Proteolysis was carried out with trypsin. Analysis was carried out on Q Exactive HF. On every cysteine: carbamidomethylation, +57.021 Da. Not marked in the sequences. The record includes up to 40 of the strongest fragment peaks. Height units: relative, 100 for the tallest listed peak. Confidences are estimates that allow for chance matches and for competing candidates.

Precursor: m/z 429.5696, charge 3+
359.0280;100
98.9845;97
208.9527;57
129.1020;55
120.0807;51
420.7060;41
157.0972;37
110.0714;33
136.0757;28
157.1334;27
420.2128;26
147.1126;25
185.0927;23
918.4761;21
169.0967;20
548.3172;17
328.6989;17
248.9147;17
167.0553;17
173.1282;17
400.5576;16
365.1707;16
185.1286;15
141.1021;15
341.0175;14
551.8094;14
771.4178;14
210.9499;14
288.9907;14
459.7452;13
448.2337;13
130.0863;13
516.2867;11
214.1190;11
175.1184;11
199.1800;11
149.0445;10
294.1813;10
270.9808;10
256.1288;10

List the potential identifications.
{"SPALFDMHKLK": 0.99}

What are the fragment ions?
immonium H (110.0714) | immonium F (120.0807) | y1-H2O (129.1020) | y1-NH3 (130.0863) | y1 (147.1126) | a2 (157.0972) | b2 (185.0927) | b3 (256.1288) | y5^2 (328.6989) | y10^3 (400.5576) | y7^2 (459.7452) | b5 (516.2867) | y9^2 (551.8094) | y6 (771.4178) | y7 (918.4761)